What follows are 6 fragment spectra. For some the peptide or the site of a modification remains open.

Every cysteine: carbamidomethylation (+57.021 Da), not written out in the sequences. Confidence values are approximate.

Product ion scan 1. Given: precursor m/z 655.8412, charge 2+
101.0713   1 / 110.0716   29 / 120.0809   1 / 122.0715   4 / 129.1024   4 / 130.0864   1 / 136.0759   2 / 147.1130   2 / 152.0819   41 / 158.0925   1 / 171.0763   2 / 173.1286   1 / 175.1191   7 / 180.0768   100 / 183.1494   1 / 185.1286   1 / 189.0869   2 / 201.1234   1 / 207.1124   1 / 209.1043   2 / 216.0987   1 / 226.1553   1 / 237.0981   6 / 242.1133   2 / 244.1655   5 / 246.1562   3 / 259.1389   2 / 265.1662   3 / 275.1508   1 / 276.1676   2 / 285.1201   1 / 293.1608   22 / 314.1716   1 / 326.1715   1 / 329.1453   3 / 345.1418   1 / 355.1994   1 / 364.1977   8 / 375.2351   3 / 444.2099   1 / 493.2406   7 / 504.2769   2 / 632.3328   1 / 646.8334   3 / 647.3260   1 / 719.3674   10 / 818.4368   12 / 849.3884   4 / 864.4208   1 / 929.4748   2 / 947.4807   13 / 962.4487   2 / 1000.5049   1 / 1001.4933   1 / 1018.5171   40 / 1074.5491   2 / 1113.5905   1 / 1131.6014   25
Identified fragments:
* 175.1191 = y1+
* 276.1676 = y2+
* 375.2351 = y3+
* 504.2769 = y4+
* 632.3328 = y5+
* 719.3674 = y6+
* 818.4368 = y7+
* 947.4807 = y8+
* 1018.5171 = y9+
* 1131.6014 = y10+
* 180.0768 = b1+
* 293.1608 = b2+
* 364.1977 = b3+
* 493.2406 = b4+
* 158.0925 = y1-NH3+
* 259.1389 = y2-NH3+
* 929.4748 = y8-H2O+
* 1000.5049 = y9-H2O+
* 1001.4933 = y9-NH3+
* 1113.5905 = y10-H2O+
* 275.1508 = b2-H2O+
* 152.0819 = a1+
* 265.1662 = a2+
* 646.8334 = parent-H2O++
* 647.3260 = parent-NH3++
* 173.1286 = VT-CO internal
* 185.1286 = IA internal
* 201.1234 = VT internal
* 216.0987 = SQ internal
* 314.1716 = IAE internal
* 345.1418 = SQE internal
* 444.2099 = EVSQ internal
* 101.0713 = imm. Q
* 110.0716 = imm. H
Hits:
1) (ac)-HIAEVSQEVTR (99%)

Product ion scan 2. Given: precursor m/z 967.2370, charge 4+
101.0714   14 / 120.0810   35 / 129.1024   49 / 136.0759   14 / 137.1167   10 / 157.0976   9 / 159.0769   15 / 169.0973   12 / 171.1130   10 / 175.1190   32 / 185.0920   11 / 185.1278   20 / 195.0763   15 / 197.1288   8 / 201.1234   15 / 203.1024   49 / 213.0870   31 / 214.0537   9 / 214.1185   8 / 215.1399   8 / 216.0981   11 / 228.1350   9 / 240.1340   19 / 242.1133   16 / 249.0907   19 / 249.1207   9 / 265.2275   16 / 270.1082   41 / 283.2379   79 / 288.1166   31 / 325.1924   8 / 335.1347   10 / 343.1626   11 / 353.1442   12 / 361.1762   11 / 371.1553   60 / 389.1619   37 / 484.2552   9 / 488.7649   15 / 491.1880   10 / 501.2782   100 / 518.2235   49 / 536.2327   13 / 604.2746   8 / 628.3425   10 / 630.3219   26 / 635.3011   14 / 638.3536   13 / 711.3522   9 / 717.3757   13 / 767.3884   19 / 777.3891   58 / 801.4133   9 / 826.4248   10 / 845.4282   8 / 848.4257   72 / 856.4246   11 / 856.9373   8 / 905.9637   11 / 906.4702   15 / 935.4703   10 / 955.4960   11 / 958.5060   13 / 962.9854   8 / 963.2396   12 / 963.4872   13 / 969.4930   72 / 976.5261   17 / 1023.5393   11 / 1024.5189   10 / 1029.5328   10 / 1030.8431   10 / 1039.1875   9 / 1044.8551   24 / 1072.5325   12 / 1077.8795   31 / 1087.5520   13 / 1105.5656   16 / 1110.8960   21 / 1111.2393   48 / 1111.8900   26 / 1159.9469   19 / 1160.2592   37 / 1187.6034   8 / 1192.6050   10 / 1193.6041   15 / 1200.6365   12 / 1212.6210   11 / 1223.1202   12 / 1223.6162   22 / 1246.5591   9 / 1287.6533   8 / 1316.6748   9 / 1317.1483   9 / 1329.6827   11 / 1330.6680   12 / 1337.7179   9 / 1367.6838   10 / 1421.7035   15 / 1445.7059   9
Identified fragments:
* 175.1190 = y1+
* 501.2782 = y5+
* 630.3219 = y6+
* 777.3891 = y7+
* 848.4257 = y8+
* 976.5261 = y9+
* 488.7649 = y9++
* 1105.5656 = y10+
* 1421.7035 = y14+
* 711.3522 = y14++
* 1044.8551 = y30+++
* 1077.8795 = y31+++
* 1110.8960 = y32+++
* 1193.6041 = y34+++
* 1212.6210 = y35+++
* 288.1166 = b3+
* 389.1619 = b4+
* 536.2327 = b5+
* 635.3011 = b6+
* 1223.1202 = b23++
* 1330.6680 = b26++
* 1445.7059 = b28++
* 484.2552 = y5-NH3+
* 958.5060 = y9-H2O+
* 1087.5520 = y10-H2O+
* 213.0870 = b2-H2O+
* 270.1082 = b3-H2O+
* 371.1553 = b4-H2O+
* 518.2235 = b5-H2O+
* 203.1024 = a2+
* 962.9854 = parent-NH3++++
* 159.0769 = TG internal
* 169.0973 = PA internal
* 216.0981 = SQ internal
* 228.1350 = LN internal
* 101.0714 = imm. Q
* 120.0810 = imm. F
* 136.0759 = imm. Y
* 963.2396 = parent-NH3++++ 13C
* 963.4872 = parent-NH3++++ 13C2
* 1111.2393 = y32+++ 13C
* 1223.6162 = b23++ 13C
Hits:
1) (ac)-STGTFVVSQPLNYRGGARVEPADASGTEKAFEPATGR (90%)

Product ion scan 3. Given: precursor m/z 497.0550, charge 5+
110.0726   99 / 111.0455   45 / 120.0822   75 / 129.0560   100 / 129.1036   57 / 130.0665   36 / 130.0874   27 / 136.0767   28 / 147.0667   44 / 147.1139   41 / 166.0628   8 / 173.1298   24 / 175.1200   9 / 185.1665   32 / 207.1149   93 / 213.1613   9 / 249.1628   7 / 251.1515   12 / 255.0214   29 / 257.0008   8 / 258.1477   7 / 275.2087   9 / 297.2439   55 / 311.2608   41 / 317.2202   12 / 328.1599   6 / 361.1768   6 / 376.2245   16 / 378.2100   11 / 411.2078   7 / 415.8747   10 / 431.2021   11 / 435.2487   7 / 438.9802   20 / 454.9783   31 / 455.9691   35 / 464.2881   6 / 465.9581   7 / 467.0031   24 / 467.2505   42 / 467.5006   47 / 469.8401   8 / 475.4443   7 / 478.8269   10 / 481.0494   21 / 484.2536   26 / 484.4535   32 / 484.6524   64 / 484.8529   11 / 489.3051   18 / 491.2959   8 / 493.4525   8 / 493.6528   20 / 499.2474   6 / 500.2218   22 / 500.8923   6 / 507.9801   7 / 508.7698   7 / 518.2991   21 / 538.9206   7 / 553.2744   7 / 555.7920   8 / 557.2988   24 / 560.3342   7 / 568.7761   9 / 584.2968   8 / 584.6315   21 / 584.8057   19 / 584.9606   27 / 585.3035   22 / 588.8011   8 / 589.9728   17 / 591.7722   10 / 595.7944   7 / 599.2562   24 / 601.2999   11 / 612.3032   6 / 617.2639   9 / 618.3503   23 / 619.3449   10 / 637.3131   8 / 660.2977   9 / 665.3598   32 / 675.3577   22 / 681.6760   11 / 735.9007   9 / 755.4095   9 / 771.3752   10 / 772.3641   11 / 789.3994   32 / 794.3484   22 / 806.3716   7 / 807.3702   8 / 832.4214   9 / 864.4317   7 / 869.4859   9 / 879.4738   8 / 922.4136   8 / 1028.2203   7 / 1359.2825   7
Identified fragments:
* 147.1139 = y1+
* 376.2245 = y3+
* 489.3051 = y4+
* 618.3503 = y5+
* 755.4095 = y6+
* 378.2100 = y6++
* 491.2959 = y8++
* 584.6315 = y14+++
* 617.2639 = b5+
* 500.8923 = b12+++
* 807.3702 = b13++
* 129.1036 = y1-H2O+
* 130.0874 = y1-NH3+
* 258.1477 = y2-NH3+
* 599.2562 = b5-H2O+
* 591.7722 = b10-H2O++
* 660.2977 = b11-H2O++
* 484.2536 = parent-CH4SO^5
* 493.4525 = parent-H2O^5
* 493.6528 = parent-NH3^5
* 110.0726 = imm. H
* 120.0822 = imm. F
* 136.0767 = imm. Y
* 484.4535 = parent-CH4SO^5 13C
* 484.6524 = parent-CH4SO^5 13C2
* 484.8529 = parent-CH4SO^5 13C3
* 584.9606 = y14+++ 13C
Hits:
1) M(ox)PEKDLHEGFHYIIHELTQK (90%)

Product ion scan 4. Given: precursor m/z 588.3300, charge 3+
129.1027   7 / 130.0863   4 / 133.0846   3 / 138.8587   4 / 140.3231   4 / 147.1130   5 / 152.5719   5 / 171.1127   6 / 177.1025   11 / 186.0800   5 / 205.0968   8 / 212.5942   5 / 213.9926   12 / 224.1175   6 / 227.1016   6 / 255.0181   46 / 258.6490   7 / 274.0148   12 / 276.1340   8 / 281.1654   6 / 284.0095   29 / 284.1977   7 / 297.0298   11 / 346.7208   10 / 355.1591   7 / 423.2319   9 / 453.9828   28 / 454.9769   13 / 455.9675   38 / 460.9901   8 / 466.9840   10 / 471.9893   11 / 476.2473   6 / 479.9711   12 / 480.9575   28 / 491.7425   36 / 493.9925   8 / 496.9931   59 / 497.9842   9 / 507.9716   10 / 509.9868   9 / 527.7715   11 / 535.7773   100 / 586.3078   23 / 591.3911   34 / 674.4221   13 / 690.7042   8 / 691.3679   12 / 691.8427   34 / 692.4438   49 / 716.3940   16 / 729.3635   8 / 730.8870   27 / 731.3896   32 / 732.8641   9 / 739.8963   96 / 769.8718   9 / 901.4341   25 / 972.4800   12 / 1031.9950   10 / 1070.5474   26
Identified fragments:
* 147.1130 = y1+
* 716.3940 = y6+
* 1070.5474 = y9+
* 535.7773 = y9++
* 691.3679 = y12++
* 739.8963 = y13++
* 171.1127 = b2+
* 284.1977 = b3+
* 591.3911 = b6+
* 129.1027 = y1-H2O+
* 130.0863 = y1-NH3+
* 730.8870 = y13-H2O++
* 731.3896 = y13-NH3++
* 674.4221 = b7-H2O+
* 227.1016 = PE internal
* 355.1591 = PEQ internal
Hits:
1) LGLPPLTPEQQEALQK with an M+1 precursor (90%)

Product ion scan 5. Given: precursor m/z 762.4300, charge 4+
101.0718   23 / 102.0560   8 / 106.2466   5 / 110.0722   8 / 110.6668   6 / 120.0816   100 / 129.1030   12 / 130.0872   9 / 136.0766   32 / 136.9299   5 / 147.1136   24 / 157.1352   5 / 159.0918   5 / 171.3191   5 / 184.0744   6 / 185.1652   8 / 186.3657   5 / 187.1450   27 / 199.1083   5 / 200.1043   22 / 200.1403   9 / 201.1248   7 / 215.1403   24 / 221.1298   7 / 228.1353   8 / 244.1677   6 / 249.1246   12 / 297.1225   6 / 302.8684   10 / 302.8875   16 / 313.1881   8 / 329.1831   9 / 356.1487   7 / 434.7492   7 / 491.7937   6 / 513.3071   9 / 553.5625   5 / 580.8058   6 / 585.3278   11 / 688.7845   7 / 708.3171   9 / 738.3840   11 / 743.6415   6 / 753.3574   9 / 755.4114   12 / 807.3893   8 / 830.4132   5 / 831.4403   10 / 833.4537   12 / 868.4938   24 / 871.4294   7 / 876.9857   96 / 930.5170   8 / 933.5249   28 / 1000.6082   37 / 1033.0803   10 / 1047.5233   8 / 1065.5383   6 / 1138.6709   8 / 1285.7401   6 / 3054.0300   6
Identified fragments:
* 147.1136 = y1+
* 1000.6082 = y9+
* 876.9857 = y15++
* 933.5249 = y16++
* 1033.0803 = y18++
* 215.1403 = b2+
* 329.1831 = b3+
* 513.3071 = b5+
* 755.4114 = b7+
* 868.4938 = b8+
* 129.1030 = y1-H2O+
* 130.0872 = y1-NH3+
* 738.3840 = b7-NH3+
* 187.1450 = a2+
* 200.1043 = AQ internal
* 200.1403 = LN-CO internal
* 201.1248 = SL internal
* 228.1353 = LN internal
* 313.1881 = LAQ internal
* 356.1487 = PEE internal
* 753.3574 = PEELFH internal
* 101.0718 = imm. Q
* 102.0560 = imm. E
* 110.0722 = imm. H
* 120.0816 = imm. F
Hits:
1) TLNLAQNLLAQLPEELFHPLTSLQTLK with an M+1 precursor (80%)
2) TLNLAQNLLAQ(deam)LPEELFHPLTSLQTLK (10%)

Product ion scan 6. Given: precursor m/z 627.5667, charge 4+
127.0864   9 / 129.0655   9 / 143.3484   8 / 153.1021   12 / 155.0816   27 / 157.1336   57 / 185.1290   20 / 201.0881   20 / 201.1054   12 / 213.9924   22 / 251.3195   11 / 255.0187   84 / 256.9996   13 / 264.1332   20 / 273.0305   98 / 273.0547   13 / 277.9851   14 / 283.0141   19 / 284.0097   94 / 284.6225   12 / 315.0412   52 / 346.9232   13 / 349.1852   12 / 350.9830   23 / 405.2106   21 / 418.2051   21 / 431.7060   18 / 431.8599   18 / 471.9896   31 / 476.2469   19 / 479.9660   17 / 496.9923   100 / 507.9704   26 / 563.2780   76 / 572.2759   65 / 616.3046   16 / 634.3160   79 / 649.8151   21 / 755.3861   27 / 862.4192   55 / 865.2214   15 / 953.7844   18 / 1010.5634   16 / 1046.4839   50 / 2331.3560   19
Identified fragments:
* 405.2106 = y3+
* 476.2469 = y4+
* 563.2780 = y5+
* 634.3160 = y6+
* 862.4192 = y8+
* 431.7060 = y8++
* 1046.4839 = y10+
* 572.2759 = y11++
* 185.1290 = b2+
* 755.3861 = b7+
* 1010.5634 = b10+
* 616.3046 = y6-H2O+
* 157.1336 = a2+
* 349.1852 = PGPP internal
Hits:
1) ALEAELQLAAEAPGPPSPMASATER (90%)

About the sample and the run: Material from Homo sapiens was analysed. Peptides were generated by digestion with trypsin. Fragmentation mode: HCD.